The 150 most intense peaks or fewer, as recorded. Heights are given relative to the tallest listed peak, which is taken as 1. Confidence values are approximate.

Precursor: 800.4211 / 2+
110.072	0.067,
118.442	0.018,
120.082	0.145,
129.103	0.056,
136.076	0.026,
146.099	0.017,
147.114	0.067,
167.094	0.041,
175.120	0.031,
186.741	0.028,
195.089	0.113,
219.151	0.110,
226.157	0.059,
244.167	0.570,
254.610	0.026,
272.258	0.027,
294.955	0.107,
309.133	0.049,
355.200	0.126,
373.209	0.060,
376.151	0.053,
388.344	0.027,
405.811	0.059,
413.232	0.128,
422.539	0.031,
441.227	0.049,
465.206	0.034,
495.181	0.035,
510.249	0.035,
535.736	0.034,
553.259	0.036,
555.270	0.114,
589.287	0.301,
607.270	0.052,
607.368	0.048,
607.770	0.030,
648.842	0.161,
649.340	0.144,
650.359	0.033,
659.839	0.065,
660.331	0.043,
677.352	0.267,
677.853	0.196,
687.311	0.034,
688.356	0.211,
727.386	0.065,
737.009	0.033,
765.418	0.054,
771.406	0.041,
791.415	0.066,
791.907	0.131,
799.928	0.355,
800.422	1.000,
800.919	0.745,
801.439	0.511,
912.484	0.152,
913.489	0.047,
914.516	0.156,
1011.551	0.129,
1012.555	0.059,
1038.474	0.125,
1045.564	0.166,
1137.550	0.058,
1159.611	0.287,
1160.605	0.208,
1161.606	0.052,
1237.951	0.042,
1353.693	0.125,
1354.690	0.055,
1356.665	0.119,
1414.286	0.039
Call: FVGHNMLLVSEEPK
Assignment confidence: almost certain, 99%
Modified residues: none; Calculated mass: 1598.8127 Da; Precursor mass error: +9.4 ppm; Explained intensity: 73%; Bond coverage: 9 of 13; Source protein: Large ribosomal subunit protein uL10m (MRPL10, Q7Z7H8); Protein positions: 147-160; Stretches of unproven order: F1-V2, M6-L8, S10-E11
Identified fragments: y1 = 147.114, y2 = 244.167, y3 = 373.209, y5 = 589.287, y6 = 688.356, y9 = 1045.564, y10 = 1159.611, y11(2+) = 648.842, y12 = 1353.693, y12(2+) = 677.352, b4 = 441.227, b5 = 555.270, b8 = 912.484, b9 = 1011.551, b12 = 1356.665, y1-H2O = 129.103, y2-H2O = 226.157, y3-H2O = 355.200, a2 = 219.151, a4 = 413.232, p-H2O(2+) = 791.415, p-NH3(2+) = 791.907, p(2+) = 800.422, int(GH-CO) = 167.094, int(GH) = 195.089, int(GHN) = 309.133, immonium H = 110.072, immonium F = 120.082, y11(2+) M+1 = 649.340, y12(2+) M+1 = 677.853, p(2+) M+1 = 800.919, b8 M+1 = 913.489, b9 M+1 = 1012.555, y10 M+1 = 1160.605, y10 M+2 = 1161.606, y12 M+1 = 1354.690

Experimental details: The sample comes from Homo sapiens. Fragmentation = HCD.